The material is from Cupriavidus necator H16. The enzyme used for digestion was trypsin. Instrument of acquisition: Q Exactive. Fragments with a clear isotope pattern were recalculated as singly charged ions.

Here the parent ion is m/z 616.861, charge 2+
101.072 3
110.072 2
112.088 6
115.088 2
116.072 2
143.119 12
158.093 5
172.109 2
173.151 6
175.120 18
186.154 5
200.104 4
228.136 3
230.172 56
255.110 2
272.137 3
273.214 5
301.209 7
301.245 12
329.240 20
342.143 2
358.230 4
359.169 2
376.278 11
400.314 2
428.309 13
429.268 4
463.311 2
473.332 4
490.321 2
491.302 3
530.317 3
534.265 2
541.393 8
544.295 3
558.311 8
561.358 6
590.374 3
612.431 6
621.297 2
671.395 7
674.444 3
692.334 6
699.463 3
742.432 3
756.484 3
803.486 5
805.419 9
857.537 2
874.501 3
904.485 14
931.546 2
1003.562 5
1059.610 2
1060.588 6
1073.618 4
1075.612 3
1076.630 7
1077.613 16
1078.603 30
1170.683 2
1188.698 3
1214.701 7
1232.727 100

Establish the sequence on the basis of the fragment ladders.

The precursor is at m/z 616.861, its charge is 2+, and its neutral mass is 1231.707 Da.

y ladder, read from the C-terminal end, beginning with water plus a proton (19.018):
y1 175.120: +156.102 = R
y? 534.265: +359.145 = a stretch of undetermined residues
y? 621.297: +87.032 = S
y? 692.334: +71.037 = A
y? 805.419: +113.085 = L/I
y? 904.485: +99.066 = V
The whole peptide (MH+) lies 328.23 above the last y ion, matching V with the terminal +229.16

b ions: N-terminus first, starting mass one proton (1.007):
b1 329.240: +328.233 = V with the terminal +229.16
b2 428.309: +99.069 = V
b3 541.393: +113.084 = L/I
b4 612.431: +71.038 = A
b5 699.463: +87.032 = S
b6 756.484: +57.021 = G
b7 857.537: +101.053 = T
Taking water and the last b ion from MH+ leaves 357.17 = a stretch of undetermined residues

The complement of y 175.120 lies 201.06 from b 857.537: a gap that may be N + S (this step gives no order)

That gives [TMT6plex]-VVLASGT[gap 201.06]R; these steps do not settle the rest. I and L are not distinguished.

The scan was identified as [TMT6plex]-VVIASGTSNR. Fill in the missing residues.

- SN: calculated 201.075, observed 201.06
Total: 1231.709 Da calculated, 1231.707 Da from the precursor.

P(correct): 99%
Peak identities: 175.12 [y1]; 534.27 [y5]; 621.30 [y6]; 692.33 [y7]; 805.42 [y8]; 904.49 [y9]; 329.24 [b1]; 428.31 [b2]; 541.39 [b3]; 612.43 [b4]; 699.46 [b5]; 756.48 [b6]; 857.54 [b7]; 158.09 [y1-NH3]; 272.14 [y2-NH3]; 359.17 [y3-NH3]; 301.25 [a1]; 400.31 [a2]; 1232.73 [parent]; 112.09 [imm. R-NH3]; 230.17 [whole tag]